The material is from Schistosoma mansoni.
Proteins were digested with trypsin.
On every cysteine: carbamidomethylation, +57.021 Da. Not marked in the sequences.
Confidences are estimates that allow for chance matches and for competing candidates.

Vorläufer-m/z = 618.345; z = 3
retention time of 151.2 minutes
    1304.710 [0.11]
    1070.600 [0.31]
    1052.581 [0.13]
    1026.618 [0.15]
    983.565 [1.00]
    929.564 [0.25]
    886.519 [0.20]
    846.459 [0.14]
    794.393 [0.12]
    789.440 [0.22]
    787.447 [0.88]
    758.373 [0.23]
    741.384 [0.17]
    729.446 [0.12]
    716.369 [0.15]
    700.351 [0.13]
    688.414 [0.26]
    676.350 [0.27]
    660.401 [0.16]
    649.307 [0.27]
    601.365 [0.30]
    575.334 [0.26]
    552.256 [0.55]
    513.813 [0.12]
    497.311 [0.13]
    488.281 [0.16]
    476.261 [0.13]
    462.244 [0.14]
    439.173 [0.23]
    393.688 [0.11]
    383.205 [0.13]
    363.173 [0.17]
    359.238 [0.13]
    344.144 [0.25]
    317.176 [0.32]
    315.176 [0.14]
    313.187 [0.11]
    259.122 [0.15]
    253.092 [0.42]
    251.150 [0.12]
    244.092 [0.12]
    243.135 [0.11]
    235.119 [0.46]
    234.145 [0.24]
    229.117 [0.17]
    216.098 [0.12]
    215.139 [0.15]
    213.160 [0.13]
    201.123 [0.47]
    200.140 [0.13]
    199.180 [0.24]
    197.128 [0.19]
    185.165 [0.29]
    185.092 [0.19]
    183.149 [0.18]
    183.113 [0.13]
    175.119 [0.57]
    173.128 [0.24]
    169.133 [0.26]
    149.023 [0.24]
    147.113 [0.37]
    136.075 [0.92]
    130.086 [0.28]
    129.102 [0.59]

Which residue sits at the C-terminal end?
K (lysine).

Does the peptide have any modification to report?
No modifications to list.

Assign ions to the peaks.
147.113 is y1+ +K; 234.145 is y2+ +S; 676.350 is y6+; 789.440 is y7+ +L; 197.128 is b2+ +VP; 462.244 is b4+ +QH; 575.334 is b5+ +I; 688.414 is b6+ +L; 129.102 is y1-H2O+; 130.086 is y1-NH3+; 215.139 is y4-NH3++; 169.133 is a2+; 344.144 is internal-LDD; 476.261 is internal-PQHI; 136.075 is imm Y

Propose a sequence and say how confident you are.
* VPQHILVNYLDDLVSK | confident
Probably mixed in: HDWLPHSPVWLEALR (3+, m/z 619.33): 175.119 is y1+; 253.092 is b2+; 359.238 is y3+; 439.173 is b3+; 488.281 is y4+; 552.256 is b4+; 601.365 is y5+; 649.307 is b5+; 787.447 is y6+; 886.519 is y7+; 983.565 is y8+; 1070.600 is y9+; 1304.710 is y11+